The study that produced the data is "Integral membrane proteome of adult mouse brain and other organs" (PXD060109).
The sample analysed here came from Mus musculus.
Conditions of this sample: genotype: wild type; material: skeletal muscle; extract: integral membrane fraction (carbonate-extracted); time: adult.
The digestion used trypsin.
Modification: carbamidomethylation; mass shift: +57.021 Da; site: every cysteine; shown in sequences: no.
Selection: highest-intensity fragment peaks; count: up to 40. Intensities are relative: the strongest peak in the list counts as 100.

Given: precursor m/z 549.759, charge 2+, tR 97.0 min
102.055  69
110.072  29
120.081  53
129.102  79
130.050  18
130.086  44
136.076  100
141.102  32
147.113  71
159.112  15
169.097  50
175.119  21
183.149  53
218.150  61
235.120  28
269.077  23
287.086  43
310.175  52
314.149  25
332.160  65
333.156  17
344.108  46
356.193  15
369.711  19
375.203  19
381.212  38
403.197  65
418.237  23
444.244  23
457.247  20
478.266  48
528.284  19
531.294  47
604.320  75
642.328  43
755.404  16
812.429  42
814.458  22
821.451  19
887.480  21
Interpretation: [Formyl]-EEGLNAFYK, probable, 85%
Elemental formula: C50H71N11O17; Matched intensity: 49%; Backbone bonds with an ion: 7 of 8; Organism: Mus musculus; Measured neutral mass: 1097.503 Da; Order taken from the database: E1-E2
Identified fragments: 102.055 immonium E | 120.081 immonium F | 129.102 y1-H2O | 130.050 a1 | 130.086 y1-NH3 | 136.076 immonium Y | 147.113 y1 | 269.077 b2-H2O | 287.086 b2 | 310.175 y2 | 333.156 int(NAF) | 344.108 b3 | 356.193 int(GLNA) | 457.247 y3 | 528.284 y4 | 642.328 y5 | 755.404 y6 | 812.429 y7